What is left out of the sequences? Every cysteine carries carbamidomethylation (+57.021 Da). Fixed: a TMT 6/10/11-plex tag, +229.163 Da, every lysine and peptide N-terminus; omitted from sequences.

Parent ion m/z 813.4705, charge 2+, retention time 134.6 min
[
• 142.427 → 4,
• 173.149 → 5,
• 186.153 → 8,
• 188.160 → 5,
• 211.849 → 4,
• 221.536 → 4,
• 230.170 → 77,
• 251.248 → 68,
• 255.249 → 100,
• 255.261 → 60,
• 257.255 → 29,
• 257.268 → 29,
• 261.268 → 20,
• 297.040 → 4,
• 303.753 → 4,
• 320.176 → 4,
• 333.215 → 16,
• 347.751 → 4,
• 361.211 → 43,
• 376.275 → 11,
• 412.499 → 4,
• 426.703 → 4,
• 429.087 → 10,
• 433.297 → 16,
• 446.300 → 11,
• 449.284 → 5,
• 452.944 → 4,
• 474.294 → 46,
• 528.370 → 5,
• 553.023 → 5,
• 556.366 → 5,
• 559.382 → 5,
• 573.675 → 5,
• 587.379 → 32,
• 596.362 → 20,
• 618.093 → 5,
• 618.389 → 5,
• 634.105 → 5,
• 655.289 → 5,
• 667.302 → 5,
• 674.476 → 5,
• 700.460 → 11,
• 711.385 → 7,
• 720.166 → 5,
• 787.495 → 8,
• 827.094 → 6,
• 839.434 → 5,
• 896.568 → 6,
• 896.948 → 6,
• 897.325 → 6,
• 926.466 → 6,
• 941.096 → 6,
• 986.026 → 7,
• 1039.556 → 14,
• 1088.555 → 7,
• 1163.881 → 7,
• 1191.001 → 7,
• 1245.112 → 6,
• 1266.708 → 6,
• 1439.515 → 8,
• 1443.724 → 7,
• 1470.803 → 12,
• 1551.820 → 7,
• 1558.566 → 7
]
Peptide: MLLLSQDYGK (confident, 99%)
Calculated monoisotopic mass: 1624.9264 Da
Error: +0.0 ppm
Matched intensity: 37%
Residues whose order the peaks leave open: none
Ion assignments:
[
• 142.427 → 4 ?,
• 173.149 → 5 ?,
• 186.153 → 8 ?,
• 188.160 → 5 ?,
• 211.849 → 4 ?,
• 221.536 → 4 ?,
• 230.170 → 77 intact tag,
• 251.248 → 68 ?,
• 255.249 → 100 ?,
• 255.261 → 60 ?,
• 257.255 → 29 ?,
• 257.268 → 29 ?,
• 261.268 → 20 ?,
• 297.040 → 4 ?,
• 303.753 → 4 ?,
• 320.176 → 4 ?,
• 333.215 → 16 a(1)+,
• 347.751 → 4 ?,
• 361.211 → 43 b(1)+,
• 376.275 → 11 y(1)+,
• 412.499 → 4 ?,
• 426.703 → 4 ?,
• 429.087 → 10 ?,
• 433.297 → 16 y(2)+,
• 446.300 → 11 a(2)+,
• 449.284 → 5 ?,
• 452.944 → 4 ?,
• 474.294 → 46 b(2)+,
• 528.370 → 5 ?,
• 553.023 → 5 ?,
• 556.366 → 5 ?,
• 559.382 → 5 a(3)+,
• 573.675 → 5 ?,
• 587.379 → 32 b(3)+,
• 596.362 → 20 y(3)+,
• 618.093 → 5 ?,
• 618.389 → 5 ?,
• 634.105 → 5 ?,
• 655.289 → 5 ?,
• 667.302 → 5 ?,
• 674.476 → 5 ?,
• 700.460 → 11 b(4)+,
• 711.385 → 7 y(4)+,
• 720.166 → 5 ?,
• 787.495 → 8 b(5)+,
• 827.094 → 6 ?,
• 839.434 → 5 y(5)+,
• 896.568 → 6 ?,
• 896.948 → 6 ?,
• 897.325 → 6 ?,
• 926.466 → 6 y(6)+,
• 941.096 → 6 ?,
• 986.026 → 7 ?,
• 1039.556 → 14 y(7)+,
• 1088.555 → 7 ?,
• 1163.881 → 7 ?,
• 1191.001 → 7 ?,
• 1245.112 → 6 ?,
• 1266.708 → 6 ?,
• 1439.515 → 8 ?,
• 1443.724 → 7 ?,
• 1470.803 → 12 ?,
• 1551.820 → 7 ?,
• 1558.566 → 7 ?
]

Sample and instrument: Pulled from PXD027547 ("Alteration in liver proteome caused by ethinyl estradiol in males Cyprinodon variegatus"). Organism of origin: Cyprinodon variegatus. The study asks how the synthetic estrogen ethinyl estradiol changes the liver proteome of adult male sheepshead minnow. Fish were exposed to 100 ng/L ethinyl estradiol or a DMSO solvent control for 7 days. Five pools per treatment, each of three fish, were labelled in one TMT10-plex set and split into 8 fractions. The protease here was trypsin. Instrument = LTQ Orbitrap Elite.